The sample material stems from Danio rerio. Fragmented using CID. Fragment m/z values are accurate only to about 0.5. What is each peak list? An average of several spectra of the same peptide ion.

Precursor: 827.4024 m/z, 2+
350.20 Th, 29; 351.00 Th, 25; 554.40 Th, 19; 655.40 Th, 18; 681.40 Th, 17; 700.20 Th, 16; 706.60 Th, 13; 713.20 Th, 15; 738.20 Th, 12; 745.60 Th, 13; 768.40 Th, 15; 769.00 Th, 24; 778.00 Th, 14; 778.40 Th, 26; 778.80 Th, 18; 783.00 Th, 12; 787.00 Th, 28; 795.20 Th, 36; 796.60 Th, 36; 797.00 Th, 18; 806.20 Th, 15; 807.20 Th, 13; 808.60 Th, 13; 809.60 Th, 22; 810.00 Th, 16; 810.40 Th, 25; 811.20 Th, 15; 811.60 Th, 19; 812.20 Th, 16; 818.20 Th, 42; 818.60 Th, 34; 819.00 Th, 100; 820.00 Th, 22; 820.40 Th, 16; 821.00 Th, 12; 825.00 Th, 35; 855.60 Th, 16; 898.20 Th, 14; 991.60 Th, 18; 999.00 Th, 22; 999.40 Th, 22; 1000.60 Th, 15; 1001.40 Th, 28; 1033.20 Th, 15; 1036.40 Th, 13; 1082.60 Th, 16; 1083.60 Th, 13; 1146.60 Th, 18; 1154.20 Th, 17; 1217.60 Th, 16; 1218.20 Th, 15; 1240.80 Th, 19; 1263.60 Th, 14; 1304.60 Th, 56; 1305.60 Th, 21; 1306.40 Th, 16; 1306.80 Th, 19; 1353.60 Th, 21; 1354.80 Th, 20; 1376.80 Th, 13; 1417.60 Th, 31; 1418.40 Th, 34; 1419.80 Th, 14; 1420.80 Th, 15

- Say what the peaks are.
  b3 350.20 | y4 554.40 | y5 or b6 655.40 | b7-H2O 738.20 | y13²⁺ 778.00 | p-H2O²⁺ 818.20 | y7 898.20 | y8 or b9 999.40 | y9 1146.60 | y10 1217.60 | b11 1263.60 | y11 1304.60 | y11 iso1 1305.60 | y12 1417.60

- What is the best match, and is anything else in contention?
  VHLSAM[+15.9949]TENTYLMK (prob. 0.99)